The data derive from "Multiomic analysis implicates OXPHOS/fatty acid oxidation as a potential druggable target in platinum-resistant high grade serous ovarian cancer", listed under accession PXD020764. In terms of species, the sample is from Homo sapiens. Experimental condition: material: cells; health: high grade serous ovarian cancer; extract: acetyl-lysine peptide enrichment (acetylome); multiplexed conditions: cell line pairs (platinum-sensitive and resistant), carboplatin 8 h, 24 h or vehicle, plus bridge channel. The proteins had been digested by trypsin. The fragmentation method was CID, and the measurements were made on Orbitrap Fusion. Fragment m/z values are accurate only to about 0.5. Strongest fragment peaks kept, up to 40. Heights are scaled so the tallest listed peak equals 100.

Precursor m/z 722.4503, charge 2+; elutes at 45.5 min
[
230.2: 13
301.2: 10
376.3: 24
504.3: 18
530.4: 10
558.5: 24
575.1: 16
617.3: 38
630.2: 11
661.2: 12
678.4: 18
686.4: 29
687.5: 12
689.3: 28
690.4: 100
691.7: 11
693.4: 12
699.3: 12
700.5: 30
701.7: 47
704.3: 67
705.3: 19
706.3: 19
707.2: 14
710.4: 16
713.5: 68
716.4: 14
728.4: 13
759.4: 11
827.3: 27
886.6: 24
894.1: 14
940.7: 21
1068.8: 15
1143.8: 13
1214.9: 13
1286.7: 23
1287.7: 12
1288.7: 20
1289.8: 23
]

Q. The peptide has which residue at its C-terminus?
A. The residue is lysine (K).

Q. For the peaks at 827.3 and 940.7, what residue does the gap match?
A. A difference of 113.4 is observed; it matches leucine or isoleucine (L/I), residue mass 113.1.

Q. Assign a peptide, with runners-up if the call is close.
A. (+229.16)-AQEK(+42.01)VLQK(+229.16) (prob. 0.99)

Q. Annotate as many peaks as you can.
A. 713.5 -> parent-H2O^2; 617.3 -> y3; 827.3 -> b5; 558.5 -> b3; 886.6 -> y5; 376.3 -> y1; 940.7 -> b6; 504.3 -> y2; 710.4 -> b4-H2O; 1068.8 -> b7; 716.4 -> y4; 728.4 -> b4; 1143.8 -> y7; 301.2 -> b1; 530.4 -> a3

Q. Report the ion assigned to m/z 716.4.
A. Peak at m/z 716.4, assigned y4: the last 4 residues (VLQK), charge 1+.

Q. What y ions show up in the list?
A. y1, y2, y3, y4, y5 and y7.

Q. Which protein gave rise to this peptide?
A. Amphiphysin (AMPH, P49418), residues 20 to 27; the same sequence is also encoded elsewhere (other genes: 2).

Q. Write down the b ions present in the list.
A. b1, b3, b4, b5, b6 and b7.